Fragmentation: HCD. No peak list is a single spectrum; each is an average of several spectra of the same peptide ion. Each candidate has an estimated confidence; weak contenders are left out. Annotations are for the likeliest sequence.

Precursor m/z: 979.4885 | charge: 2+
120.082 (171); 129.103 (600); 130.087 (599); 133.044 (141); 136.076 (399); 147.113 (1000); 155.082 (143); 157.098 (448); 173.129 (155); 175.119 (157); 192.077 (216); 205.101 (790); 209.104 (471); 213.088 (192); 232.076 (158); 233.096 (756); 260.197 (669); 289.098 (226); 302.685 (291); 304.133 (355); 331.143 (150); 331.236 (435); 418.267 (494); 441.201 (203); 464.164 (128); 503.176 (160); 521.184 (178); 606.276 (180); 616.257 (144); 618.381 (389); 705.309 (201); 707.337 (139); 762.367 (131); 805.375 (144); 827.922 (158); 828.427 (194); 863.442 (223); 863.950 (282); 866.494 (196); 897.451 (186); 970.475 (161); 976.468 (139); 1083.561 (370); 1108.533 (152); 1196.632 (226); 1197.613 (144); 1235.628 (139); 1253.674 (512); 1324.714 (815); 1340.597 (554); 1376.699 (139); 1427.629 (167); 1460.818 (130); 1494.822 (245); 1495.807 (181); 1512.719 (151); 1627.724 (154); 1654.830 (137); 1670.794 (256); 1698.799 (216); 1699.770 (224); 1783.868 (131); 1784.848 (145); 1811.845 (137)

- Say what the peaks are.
  147.113 = y(1) +K, 260.197 = y(2) +I, 331.236 = y(3) +A, 418.267 = y(4) +S, 618.381 = y(6) +SL, 897.451 = y(9) +AAD(+21.98), 1083.561 = y(11) +SV, 1196.632 = y(12) +L, 1253.674 = y(13) +G, 1324.714 = y(14) +A, 1494.822 = y(16) +GI, 1654.830 = y(17) +C(+57.02), 827.922 = y(17)++, 863.442 = y(18)++ +A, 233.096 = b(2) +TM, 304.133 = b(3) +A, 464.164 = b(4) +C(+57.02), 521.184 = b(5) +G, 705.309 = b(7) +IA, 1340.597 = b(14), 1427.629 = b(15) +S, 1627.724 = b(17) +LS, 1698.799 = b(18) +A, 1811.845 = b(19) +I, 129.103 = y(1)-H2O, 130.087 = y(1)-NH3, 503.176 = b(5)-H2O, 616.257 = b(6)-H2O, 205.101 = a(2), 1670.794 = a(18), 1783.868 = a(19), 970.475 = precursor-H2O++, 232.076 = int AC(+57.02), 289.098 = int AC(+57.02)G, 331.143 = int C(+57.02)GI, 133.044 = Imm-C(cam), 828.427 = y(17)++ 13C, 863.950 = y(18)++ 13C, 1495.807 = y(16) 13C, 1784.848 = a(19) 13C

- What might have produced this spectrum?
  #1 TMAC(+57.02)GIAGLSVAADSLSAIK + a sodium ion in place of a proton (+21.982 Da) (site open) - 99%

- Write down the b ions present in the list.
  b2, b3, b4, b5, b7, b14, b15, b17, b18 and b19.